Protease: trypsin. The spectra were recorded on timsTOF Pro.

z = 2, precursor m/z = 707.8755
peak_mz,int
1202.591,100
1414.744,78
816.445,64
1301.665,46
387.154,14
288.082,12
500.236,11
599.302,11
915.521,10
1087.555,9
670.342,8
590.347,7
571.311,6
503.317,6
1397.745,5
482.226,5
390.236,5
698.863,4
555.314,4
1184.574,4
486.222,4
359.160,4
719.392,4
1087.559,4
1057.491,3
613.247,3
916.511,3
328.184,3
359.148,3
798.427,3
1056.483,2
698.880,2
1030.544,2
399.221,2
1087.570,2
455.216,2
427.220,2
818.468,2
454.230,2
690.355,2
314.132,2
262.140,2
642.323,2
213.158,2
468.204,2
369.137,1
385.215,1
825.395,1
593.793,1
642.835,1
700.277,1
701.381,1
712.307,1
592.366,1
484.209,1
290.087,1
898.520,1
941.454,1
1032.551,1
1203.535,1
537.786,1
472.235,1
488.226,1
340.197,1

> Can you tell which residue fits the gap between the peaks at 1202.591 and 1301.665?
Gap: 99.074 | Match: valine (V) | Residue mass: 99.068

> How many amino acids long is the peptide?
13 amino acid residues.

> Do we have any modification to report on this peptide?
Reportable modification: yes; deamidation on N3.

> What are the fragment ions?
213.158 is b2, 262.140 is y2, 288.082 is internal-N[Deamidated]GD, 314.132 is internal-PES, 328.184 is b3, 385.215 is b4, 387.154 is internal-VN[Deamidated]GD, 390.236 is y3, 427.220 is internal-PESL, 482.226 is b5-H2O, 500.236 is b5, 503.317 is y4, 555.314 is internal-PESLK, 571.311 is a6, 590.347 is y5, 599.302 is b6, 642.323 is y12-H2O++, 670.342 is internal-PESLKD, 698.863 is prec-H2O++, 701.381 is y6-H2O, 719.392 is y6, 798.427 is y7-H2O, 816.445 is y7, 825.395 is b8, 915.521 is y8, 1030.544 is y9, 1087.559 is y10, 1184.574 is y11-H2O, 1202.591 is y11, 1301.665 is y12, 1414.744 is prec

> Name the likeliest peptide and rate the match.
1. IVN[Deamidated]GDVPESLKDK (confident)

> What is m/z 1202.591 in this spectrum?
The peak at m/z 1202.591 is assigned to y11, which represents the last 11 residues (NGDVPESLKDK), charge 1+.

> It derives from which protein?
Chaperone protein ClpB (clpB, Q9A9T4), residues 223 to 235.

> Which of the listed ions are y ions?
y2, y3, y4, y5, y6, y7, y8, y9, y10, y11 and y12.

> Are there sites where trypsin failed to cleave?
1, located after K11.